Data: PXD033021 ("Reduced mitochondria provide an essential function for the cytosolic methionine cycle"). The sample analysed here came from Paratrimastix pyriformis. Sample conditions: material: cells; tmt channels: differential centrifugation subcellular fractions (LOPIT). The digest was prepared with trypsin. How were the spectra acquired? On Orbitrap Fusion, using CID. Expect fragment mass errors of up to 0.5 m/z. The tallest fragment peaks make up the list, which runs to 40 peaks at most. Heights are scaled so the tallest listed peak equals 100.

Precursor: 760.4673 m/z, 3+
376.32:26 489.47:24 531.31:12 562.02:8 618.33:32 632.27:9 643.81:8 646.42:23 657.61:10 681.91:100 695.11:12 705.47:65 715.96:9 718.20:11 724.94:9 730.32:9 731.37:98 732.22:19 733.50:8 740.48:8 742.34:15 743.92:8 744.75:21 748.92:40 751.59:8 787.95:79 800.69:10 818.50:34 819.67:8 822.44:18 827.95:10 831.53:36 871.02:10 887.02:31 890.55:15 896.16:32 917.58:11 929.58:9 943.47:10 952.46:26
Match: [TMT6plex]-K[TMT6plex]EVFVTEAVLSELK[TMT6plex] (0.99)
Elemental formula: C97[13C]12H182N19[15N]3O29
Mass error: +1.9 ppm
Explained intensity: 68%
Cleavages seen: 8 of 13
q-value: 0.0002
Protein's organism: Paratrimastix pyriformis
Precursor neutral mass: 2278.380 Da
Peak identities: y1 (376.32); y2 (489.47); b5^2+ (531.31); y3 (618.33); b7^2+ (646.42); b8^2+ (681.91); y4 (705.47); b9^2+ (731.37); b10^2+ (787.95); y5 (818.50); y5 M+1 (819.67); b11^2+ (831.53); b12-H2O^2+ (887.02); b12^2+ (896.16); y6 (917.58); b13^2+ (952.46)